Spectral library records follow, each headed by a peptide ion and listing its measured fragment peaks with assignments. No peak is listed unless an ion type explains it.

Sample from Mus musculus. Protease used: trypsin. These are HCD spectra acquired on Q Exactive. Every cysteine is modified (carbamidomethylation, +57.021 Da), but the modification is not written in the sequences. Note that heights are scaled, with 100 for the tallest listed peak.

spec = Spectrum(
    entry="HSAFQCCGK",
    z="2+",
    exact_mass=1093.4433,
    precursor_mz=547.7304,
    MZ=[84.081,110.072,120.081,129.102,130.087,133.043,147.113,186.124,197.104,204.135,225.099,286.137,296.135,364.165,524.196,538.724,652.256,799.323,870.359,957.394],
    int=[11,100,3,16,3,6,14,3,5,9,27,3,3,7,7,17,2,5,11,14],
    annotation=["immonium K-NH3","immonium H","immonium F","y1-H2O","y1-NH3","immonium C(cam)","y1","y2-H2O","a2","y2","b2","b5^2+","b3","y3","y4","p-H2O^2+","y5","y6","y7","y8"]
)
P(correct): 0.99